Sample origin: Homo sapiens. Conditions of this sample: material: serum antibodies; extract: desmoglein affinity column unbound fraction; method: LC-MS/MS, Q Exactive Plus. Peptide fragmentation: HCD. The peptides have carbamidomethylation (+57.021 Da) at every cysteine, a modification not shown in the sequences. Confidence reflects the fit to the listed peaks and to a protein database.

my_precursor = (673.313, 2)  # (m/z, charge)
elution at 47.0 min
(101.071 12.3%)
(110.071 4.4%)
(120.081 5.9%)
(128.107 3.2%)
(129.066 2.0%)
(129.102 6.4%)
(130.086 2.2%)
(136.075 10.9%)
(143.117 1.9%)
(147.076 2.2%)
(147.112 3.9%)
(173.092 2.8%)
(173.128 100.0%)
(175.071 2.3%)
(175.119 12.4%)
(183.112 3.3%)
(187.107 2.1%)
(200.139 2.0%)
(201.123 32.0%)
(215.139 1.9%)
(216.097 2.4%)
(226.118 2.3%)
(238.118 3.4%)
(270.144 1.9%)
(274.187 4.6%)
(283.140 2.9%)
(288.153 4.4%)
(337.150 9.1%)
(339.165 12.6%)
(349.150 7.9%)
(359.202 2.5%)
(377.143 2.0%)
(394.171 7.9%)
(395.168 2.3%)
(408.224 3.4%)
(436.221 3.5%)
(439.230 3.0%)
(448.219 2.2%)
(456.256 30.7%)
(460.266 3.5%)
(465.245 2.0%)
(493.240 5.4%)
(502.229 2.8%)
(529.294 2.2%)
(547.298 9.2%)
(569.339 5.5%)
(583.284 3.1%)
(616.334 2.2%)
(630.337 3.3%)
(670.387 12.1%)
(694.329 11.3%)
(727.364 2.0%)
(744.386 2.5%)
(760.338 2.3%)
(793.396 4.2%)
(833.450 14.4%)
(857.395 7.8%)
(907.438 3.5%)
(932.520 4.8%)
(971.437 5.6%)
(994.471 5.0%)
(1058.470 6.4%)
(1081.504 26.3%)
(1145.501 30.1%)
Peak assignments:
mz,ion
175.119,y1
274.187,y2
460.266,y3
547.298,y4
694.329,y5
857.395,y6
971.437,y7
1058.470,y8
1145.501,y9
201.123,b2
288.153,b3
630.337,y5-CH4SO
793.396,y6-CH4SO
907.438,y7-CH4SO
994.471,y8-CH4SO
1081.504,y9-CH4SO
183.112,b2-H2O
270.144,b3-H2O
173.128,a2
147.076,internal SS-CO
175.071,internal SS
187.107,internal VS
136.075,imm. Y
Putative peptide: TVSSNYM[Oxidation]SWVR [confident, 99%]
Modifications: oxidation on M7
Calculated monoisotopic mass: 1344.6132 Da
Share of listed intensity explained: 58%
Cleavages seen: 9 of 10
Stretches of unproven order: T1-V2